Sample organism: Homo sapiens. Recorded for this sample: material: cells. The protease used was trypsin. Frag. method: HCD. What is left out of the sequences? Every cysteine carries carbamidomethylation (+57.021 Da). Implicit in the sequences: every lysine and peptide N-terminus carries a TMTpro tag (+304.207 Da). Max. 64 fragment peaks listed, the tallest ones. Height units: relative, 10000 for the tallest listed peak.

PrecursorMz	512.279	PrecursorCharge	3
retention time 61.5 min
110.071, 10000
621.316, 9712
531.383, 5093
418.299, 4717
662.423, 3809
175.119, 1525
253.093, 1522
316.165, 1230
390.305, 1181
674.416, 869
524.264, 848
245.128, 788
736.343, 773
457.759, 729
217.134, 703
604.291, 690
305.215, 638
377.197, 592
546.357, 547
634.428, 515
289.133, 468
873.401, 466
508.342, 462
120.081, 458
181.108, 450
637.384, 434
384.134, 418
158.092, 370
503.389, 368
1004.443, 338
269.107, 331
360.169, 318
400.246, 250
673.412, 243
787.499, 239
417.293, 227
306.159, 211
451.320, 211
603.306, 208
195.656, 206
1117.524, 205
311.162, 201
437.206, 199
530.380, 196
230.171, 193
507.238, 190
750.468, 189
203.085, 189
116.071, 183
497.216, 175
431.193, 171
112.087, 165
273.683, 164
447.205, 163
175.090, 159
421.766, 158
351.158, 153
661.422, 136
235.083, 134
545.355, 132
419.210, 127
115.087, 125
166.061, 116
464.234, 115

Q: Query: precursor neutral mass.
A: 1533.815 Da, the result of (m/z minus 1.00728) times 3.

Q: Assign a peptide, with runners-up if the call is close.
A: IIMHDPFAMR, 99%

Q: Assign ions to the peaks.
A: imm. H 110.071; imm. R-NH3 112.087; imm. F 120.081; y1-NH3 158.092; int AM-CO 175.090; y1 175.119; int AM 203.085; int PF-CO 217.134; int PF 245.128; int HD 253.093; int MH 269.107; y2-NH3 289.133; cleaved tag 305.215; y2 306.159; y5++ 311.162; int PFA 316.165; y3-NH3 360.169; y3 377.197; int MHD 384.134; a1 390.305; b4++ 400.246; b1 418.299; int DPFA 431.193; y7++ 437.206; int PFAM 447.205; b5++ 457.759; int IMHD 497.216; a2 503.389; y4-NH3 507.238; y4 524.264; b2 531.383; y5-NH3 604.291; y5 621.316; a3 634.428; b3 662.423; y6 736.343; y7 873.401; y8 1004.443; y9 1117.524